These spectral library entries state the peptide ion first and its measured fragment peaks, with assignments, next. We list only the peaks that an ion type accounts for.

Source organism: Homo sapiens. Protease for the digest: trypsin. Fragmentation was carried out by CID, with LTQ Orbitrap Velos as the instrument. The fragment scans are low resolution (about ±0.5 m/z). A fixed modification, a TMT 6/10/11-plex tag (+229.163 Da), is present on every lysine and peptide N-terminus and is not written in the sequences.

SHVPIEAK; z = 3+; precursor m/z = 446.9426
```
- 325.9 [9] = b4^2
- 376.3 [12] = y1
- 377.3 [2] = y1+i
- 382.4 [16] = b5^2
- 384.9 [3] = y5-18^2
- 393.9 [100] = y5^2
- 454.3 [15] = b2
- 455.2 [3] = b2+i
- 482.4 [6] = b7^2
- 525.4 [6] = a3
- 553.3 [83] = b3
- 554.3 [20] = b3+i
- 576.4 [38] = y3
- 577.4 [9] = y3+i
- 689.5 [4] = y4
- 690.5 [1] = y4+i
- 786.6 [5] = y5
- 787.7 [2] = y5+i
```
Est. probability: 99%

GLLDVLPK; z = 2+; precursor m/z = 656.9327
```
- 287.3 [7] = b1
- 372.4 [8] = a2
- 376.3 [19] = y1
- 377.3 [3] = y1+i
- 400.4 [16] = b2
- 401.4 [2] = b2+i
- 473.4 [100] = y2
- 474.4 [15] = y2+i
- 485.3 [2] = a3
- 513.4 [11] = b3
- 514.4 [3] = b3+i
- 568.5 [3] = y3-18
- 586.4 [14] = y3
- 587.4 [4] = y3+i
- 628.5 [84] = b4
- 629.4 [22] = b4+i
- 685.5 [32] = y4
- 686.5 [11] = y4+i
- 699.6 [2] = a5
- 727.6 [30] = b5
- 728.5 [10] = b5+i
- 800.6 [11] = y5
- 801.6 [5] = y5+i
- 812.7 [3] = a6
- 840.6 [35] = b6
- 841.6 [15] = b6+i
- 913.7 [8] = y6
- 914.7 [2] = y6+i
```
Est. probability: 99%